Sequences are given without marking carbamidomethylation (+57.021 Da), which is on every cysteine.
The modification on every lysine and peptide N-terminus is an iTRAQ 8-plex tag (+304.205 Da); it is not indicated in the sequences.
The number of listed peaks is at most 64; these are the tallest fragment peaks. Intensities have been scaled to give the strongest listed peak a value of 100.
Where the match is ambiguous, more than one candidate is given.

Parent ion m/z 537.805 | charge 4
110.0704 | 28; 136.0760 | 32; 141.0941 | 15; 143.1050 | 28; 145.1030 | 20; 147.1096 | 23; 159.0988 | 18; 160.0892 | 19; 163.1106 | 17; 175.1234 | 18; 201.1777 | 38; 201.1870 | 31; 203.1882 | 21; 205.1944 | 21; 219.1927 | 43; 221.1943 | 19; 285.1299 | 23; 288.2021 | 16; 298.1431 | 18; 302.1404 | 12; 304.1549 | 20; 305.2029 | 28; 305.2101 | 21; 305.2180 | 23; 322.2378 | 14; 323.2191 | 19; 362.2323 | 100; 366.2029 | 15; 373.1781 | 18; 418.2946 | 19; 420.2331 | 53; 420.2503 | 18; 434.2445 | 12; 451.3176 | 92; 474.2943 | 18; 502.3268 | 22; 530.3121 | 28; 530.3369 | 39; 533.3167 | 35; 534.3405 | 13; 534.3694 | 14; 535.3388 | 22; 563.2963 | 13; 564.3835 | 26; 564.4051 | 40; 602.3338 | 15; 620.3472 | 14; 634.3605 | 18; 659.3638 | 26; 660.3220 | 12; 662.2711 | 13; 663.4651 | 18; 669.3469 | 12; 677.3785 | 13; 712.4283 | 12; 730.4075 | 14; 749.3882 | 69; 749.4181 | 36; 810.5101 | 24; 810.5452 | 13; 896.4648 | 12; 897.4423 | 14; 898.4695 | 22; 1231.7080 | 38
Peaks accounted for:
- 451.3176: y1 +K
- 564.4051: y2 +L
- 663.4651: y3 +V
- 810.5452: y4 +F
- 474.2943: y5++ +H
- 362.2323: b1 +G
- 659.3638: b4 +PAE
- 730.4075: b5 +A
- 502.3268: a3
- 533.3167: precursor-H2O++++
- 110.0704: immonium H
- 305.2101: whole tag
First choice: GPAEASVDAVHFVLK
Conf.: 99%
Other possibilities: n/a
Modified residues: only the fixed ones
Calculated monoisotopic mass: 2147.2200 Da
Share of listed intensity explained: 27%
Bonds covered: 8 of 14
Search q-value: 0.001
Residues the ladder does not order: P2-E4, S6-V10

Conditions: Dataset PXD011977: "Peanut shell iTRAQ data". The sample analysed here came from Arachis hypogaea. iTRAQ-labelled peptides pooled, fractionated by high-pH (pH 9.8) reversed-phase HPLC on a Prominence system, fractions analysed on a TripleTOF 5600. Conditions of this sample: run type: fraction series; material: shell; extract: high-pH reversed-phase peptide fraction; itraq channels: mixed treatment conditions. Protease: trypsin. Spectra from TripleTOF 5600.